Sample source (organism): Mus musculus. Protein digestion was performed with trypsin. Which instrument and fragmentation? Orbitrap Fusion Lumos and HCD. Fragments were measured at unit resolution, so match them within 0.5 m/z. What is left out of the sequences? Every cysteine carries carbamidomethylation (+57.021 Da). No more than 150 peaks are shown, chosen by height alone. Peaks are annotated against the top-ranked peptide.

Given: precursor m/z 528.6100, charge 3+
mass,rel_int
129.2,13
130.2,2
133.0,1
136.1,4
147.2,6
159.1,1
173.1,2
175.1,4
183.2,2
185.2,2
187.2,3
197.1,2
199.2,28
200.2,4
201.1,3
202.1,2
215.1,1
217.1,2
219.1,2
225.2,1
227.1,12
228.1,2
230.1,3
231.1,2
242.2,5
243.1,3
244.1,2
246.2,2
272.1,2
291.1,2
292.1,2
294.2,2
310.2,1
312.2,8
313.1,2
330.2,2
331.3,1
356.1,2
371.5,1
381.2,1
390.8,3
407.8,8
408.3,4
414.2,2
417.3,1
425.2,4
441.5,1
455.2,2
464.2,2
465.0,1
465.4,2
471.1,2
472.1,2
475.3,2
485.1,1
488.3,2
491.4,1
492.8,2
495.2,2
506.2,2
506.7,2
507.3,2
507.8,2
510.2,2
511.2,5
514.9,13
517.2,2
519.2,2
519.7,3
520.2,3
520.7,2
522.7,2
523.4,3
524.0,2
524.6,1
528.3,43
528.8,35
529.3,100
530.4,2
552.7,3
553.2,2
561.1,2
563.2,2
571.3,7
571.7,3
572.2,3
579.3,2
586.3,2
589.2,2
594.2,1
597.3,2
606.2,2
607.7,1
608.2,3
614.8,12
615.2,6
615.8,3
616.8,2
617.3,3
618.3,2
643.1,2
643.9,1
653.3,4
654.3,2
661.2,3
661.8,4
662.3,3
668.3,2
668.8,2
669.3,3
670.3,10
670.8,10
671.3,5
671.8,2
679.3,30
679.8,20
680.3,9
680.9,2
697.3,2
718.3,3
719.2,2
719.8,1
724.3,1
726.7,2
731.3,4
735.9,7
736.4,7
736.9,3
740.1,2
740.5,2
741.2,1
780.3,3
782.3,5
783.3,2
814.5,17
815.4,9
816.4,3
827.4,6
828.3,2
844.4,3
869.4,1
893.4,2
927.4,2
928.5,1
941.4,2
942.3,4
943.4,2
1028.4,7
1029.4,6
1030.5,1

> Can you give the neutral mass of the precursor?
The value is 1582.808 Da, the product of (m/z − 1.00728) and 3.

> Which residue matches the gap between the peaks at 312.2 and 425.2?
Observed 113.0, residue mass 113.1, matched to leucine or isoleucine (L/I).

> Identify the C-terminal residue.
Arginine (R).

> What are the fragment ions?
| m/z | ion |
|---|---|
| 175.1 | y_1 +R |
| 312.2 | y_2 +H |
| 425.2 | y_3 +I |
| 653.3 | y_5 +NN |
| 827.4 | y_7 +SS |
| 941.4 | y_8 +N |
| 1028.4 | y_9 +S |
| 514.9 | y_9(2+) |
| 614.8 | y_11(2+) +SI |
| 679.3 | y_12(2+) +E |
| 735.9 | y_13(2+) +L |
| 227.1 | b_2 +LL |
| 356.1 | b_3 +E |
| 844.4 | b_8 |
| 523.4 | b_10(2+) +SN |
| 408.3 | y_3-17 |
| 199.2 | a_2 |
| 670.8 | y_12-17(2+) or y_12-18(2+) |
| 828.3 | y_7+i |
| 1029.4 | y_9+i |

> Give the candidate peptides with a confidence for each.
LLESISNSSNNIHR
Match confidence: almost certain

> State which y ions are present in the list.
y1, y2, y3, y5, y7, y8, y9, y11, y12 and y13.

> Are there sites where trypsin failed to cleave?
No site was missed.

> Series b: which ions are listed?
b2, b3, b8 and b10.

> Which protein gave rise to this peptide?
Protein maelstrom homolog (Mael, Q8BVN9), residues 396 to 409.